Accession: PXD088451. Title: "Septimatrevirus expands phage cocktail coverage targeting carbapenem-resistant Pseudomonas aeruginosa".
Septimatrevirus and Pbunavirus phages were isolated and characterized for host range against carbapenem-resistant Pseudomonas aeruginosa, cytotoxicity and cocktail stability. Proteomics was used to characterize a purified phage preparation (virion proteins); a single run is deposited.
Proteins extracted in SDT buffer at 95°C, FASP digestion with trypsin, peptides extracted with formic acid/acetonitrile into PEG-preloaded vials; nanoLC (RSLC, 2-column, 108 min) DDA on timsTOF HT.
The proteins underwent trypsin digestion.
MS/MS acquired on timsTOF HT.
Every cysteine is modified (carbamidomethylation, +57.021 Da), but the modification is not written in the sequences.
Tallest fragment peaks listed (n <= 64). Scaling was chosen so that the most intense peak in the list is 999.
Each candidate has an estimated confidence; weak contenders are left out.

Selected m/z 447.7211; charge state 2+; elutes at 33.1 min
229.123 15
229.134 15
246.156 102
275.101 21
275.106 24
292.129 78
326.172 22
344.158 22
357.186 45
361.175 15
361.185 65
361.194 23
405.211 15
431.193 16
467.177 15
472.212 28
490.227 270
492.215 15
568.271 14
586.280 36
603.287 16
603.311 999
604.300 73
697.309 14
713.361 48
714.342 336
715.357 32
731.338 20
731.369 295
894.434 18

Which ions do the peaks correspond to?
246.156 y2, 361.185 y3, 490.227 y4, 603.311 y5, 731.369 y6, 292.129 b2, 405.211 b3, 344.158 y3-NH3, 472.212 y4-H2O, 586.280 y5-NH3, 713.361 y6-H2O, 714.342 y6-NH3, 357.186 y6-H2O++, 275.101 b2-NH3, 894.434 parent

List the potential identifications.
YQLEDAR (prob. 99%)

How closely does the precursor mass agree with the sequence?
Since the calculated m/z is 447.7194, the error works out to +3.7 ppm.

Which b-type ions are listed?
b2 and b3.